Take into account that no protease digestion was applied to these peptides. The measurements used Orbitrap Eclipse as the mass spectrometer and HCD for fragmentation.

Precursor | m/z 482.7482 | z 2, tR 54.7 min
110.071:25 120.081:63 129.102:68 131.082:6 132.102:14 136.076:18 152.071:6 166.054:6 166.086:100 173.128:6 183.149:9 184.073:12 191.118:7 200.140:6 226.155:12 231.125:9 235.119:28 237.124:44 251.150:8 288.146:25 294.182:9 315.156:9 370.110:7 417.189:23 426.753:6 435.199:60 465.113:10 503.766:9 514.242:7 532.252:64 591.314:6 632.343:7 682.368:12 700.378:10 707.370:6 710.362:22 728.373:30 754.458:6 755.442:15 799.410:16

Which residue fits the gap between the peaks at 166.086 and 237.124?
Gap 71.038: alanine (A), residue mass 71.037.

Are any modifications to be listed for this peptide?
No, there is none to report.

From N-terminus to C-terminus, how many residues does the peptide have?
9 amino acid residues.

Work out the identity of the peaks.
{"166.086": "y1+", "237.124": "y2+", "235.119": "b2+", "435.199": "b4+", "532.252": "b5+", "315.156": "b6++", "728.373": "b7+", "799.410": "b8+", "288.146": "b3-H2O+", "417.189": "b4-H2O+", "514.242": "b5-H2O+", "710.362": "b7-H2O+", "700.378": "a7+", "294.182": "PPV internal", "591.314": "PAEPPV internal", "110.071": "imm H", "120.081": "imm F"}

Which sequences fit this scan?
HPAEPPVAF, 99%